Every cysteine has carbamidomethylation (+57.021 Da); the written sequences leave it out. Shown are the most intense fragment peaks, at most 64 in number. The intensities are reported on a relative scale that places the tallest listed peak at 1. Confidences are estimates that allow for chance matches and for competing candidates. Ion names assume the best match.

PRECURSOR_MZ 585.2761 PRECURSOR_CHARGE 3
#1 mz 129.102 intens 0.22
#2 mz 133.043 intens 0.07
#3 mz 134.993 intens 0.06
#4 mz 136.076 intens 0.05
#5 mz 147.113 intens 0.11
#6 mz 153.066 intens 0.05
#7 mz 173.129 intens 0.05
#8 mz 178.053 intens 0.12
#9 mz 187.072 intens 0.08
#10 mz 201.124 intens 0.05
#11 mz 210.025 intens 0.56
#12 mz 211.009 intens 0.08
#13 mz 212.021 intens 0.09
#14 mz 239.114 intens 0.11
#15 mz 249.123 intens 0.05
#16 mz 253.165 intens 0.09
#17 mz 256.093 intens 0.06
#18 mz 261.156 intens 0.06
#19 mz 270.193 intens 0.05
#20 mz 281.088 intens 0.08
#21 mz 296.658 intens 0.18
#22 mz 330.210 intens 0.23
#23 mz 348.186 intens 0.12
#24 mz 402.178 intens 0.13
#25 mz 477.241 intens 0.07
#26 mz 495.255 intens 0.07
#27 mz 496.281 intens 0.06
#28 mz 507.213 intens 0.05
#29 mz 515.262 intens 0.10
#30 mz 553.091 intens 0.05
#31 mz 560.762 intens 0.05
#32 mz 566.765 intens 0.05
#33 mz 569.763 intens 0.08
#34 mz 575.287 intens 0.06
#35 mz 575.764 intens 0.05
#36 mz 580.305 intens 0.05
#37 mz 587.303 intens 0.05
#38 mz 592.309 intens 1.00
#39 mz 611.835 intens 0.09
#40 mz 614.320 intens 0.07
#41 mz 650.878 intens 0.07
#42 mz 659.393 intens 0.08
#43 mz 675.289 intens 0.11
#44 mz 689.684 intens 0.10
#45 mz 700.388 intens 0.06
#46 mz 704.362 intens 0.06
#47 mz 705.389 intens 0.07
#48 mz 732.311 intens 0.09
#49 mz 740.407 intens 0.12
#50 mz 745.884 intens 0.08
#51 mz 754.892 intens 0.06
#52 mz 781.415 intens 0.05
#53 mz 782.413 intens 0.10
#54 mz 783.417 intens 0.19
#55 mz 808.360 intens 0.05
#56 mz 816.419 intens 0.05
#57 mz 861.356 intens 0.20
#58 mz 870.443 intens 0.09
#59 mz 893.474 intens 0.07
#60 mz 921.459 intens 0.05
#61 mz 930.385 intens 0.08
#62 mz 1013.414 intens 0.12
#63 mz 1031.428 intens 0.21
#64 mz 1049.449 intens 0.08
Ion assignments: y1 +K 147.113, y2 +N 261.156, y3 +S 348.186, y4 +F 495.255, y5 +P 592.309, y5++ 296.658, y6 +I 705.389, y8 +ST 893.474, b2 +TH 239.114, b3 +Y 402.178, b4 +I 515.262, b5 +C 675.289, b6 +G 732.311, b7 +E 861.356, y1-H2O 129.102, y4-H2O 477.241, y5-NH3 575.287, b8-H2O 930.385, b9-H2O 1031.428, GE internal 187.072, Imm-C(cam) 133.043, Imm-Y 136.076
Likeliest peptide: THYICGESTIPFSNK, firm, 99%
Mods: only the fixed ones; Calculated monoisotopic mass: 1752.8141 Da; Precursor mass error: -4.4 ppm; Bond coverage: 12 of 14; From protein: Zinc finger protein 776 (ZNF776, Q68DI1); Residues: 206-220; Species: Homo sapiens; Precursor neutral mass: 1752.806 Da; Stretches of unproven order: T1-H2, S8-T9

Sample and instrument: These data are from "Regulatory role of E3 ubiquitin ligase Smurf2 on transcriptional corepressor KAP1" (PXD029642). Sample species: Homo sapiens. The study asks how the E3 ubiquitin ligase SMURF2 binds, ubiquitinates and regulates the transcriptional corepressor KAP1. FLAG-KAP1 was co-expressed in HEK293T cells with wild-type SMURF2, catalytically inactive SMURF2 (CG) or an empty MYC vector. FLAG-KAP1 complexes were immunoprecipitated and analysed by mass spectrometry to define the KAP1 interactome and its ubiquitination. Sample conditions: strain: HEK293T; material: cells; genotype: FLAG-KAP1 overexpression. The enzyme used for digestion was trypsin. For these measurements the instrument was Q Exactive and fragmentation was done by HCD.